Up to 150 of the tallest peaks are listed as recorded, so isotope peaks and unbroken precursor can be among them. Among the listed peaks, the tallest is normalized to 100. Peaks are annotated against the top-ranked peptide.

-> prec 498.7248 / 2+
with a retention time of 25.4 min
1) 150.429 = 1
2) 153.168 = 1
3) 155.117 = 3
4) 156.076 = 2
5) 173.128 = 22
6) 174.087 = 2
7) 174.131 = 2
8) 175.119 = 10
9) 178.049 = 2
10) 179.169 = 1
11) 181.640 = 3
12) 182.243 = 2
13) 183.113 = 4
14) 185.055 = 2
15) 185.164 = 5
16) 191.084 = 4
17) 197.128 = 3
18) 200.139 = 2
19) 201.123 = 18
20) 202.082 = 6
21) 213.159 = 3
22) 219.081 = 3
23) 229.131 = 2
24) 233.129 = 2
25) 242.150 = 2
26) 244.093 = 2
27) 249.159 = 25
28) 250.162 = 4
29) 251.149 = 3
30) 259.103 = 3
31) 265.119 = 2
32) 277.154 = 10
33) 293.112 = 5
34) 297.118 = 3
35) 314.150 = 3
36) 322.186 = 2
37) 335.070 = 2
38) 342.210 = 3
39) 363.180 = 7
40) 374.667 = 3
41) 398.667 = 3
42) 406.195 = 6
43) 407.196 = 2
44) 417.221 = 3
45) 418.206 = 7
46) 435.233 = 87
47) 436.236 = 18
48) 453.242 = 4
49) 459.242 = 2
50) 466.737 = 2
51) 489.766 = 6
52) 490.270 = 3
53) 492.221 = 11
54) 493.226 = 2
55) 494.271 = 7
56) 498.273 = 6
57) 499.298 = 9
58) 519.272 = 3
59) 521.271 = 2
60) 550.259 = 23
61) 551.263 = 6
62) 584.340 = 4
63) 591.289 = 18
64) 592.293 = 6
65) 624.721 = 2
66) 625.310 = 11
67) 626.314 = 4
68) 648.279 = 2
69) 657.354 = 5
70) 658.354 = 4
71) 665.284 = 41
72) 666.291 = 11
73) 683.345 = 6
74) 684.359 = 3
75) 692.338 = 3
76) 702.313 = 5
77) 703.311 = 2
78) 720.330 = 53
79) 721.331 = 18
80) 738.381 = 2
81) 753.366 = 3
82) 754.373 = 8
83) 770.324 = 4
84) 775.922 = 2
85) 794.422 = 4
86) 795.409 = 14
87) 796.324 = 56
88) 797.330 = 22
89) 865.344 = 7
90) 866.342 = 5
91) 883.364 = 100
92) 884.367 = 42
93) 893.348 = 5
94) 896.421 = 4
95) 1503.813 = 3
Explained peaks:
y1 175.119
y3 435.233
y4 550.259
y5 665.284
y6 796.324
y6++ 398.667
y7 883.364
b2 201.123
y3-H2O 417.221
y3-NH3 418.206
y7-H2O 865.344
b2-H2O 183.113
b3-H2O 314.150
a2 173.128
int. SM-CO 191.084
int. SM 219.081
a2 isotope 174.131
y3 isotope 436.236
y4 isotope 551.263
y5 isotope 666.291
y6 isotope 797.330
y7-H2O isotope 866.342
y7 isotope 884.367
Peptide: LSMDDPYR
Match confidence: firm
Modified residues: none; Elemental formula: C42H65N11O15S; Monoisotopic mass: 995.4382 Da; Mass error: -3.2 ppm; Backbone bonds with an ion: 6 of 7; Protein's organism: Saccharomyces cerevisiae; Observed mass: 995.435 Da

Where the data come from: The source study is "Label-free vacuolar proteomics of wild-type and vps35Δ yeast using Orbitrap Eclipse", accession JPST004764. The biological source of the sample is Saccharomyces cerevisiae. The study asks which proteins, especially retromer cargoes, accumulate in the vacuole when the retromer subunit Vps35 is missing. Vacuoles were isolated from wild-type and vps35 deletion budding yeast grown to stationary phase and compared by label-free proteomics. Conditions of this sample: strain: BY4741; material: isolated vacuoles; genotype: vps35 deletion; time: stationary phase. Digestion: trypsin. Spectra from Orbitrap Eclipse, fragmentation method HCD.